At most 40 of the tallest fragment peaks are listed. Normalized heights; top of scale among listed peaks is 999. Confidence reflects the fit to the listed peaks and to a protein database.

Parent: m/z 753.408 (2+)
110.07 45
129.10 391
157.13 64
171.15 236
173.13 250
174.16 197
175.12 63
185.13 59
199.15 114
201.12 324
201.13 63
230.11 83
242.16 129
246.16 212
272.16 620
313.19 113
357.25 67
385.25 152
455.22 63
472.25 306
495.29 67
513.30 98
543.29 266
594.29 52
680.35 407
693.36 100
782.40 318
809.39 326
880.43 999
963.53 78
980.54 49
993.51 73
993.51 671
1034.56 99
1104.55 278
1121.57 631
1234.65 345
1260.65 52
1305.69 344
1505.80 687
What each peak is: 175.12 is y1; 246.16 is y2; 472.25 is y4; 543.29 is y5; 680.35 is y6; 809.39 is y7; 880.43 is y8; 993.51 is y9; 1121.57 is y10; 1234.65 is y11; 1305.69 is y12; 201.12 is b2; 272.16 is b3; 385.25 is b4; 513.30 is b5; 963.53 is b9; 1034.56 is b10; 1260.65 is b12; 455.22 is y4-NH3; 1104.55 is y10-NH3; 495.29 is b5-H2O; 1505.80 is parent; 157.13 is internal-LA-CO; 185.13 is internal-LA; 313.19 is internal-ALQ; 110.07 is imm. H
Peptide: SLALQIAEHAPEAR - 99%
PTMs: none
Molecular formula: C65H108N20O21
Intensity explained: 78%
Residues the ladder does not order: S1-L2, P11-E12

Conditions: The proteins had been digested by trypsin.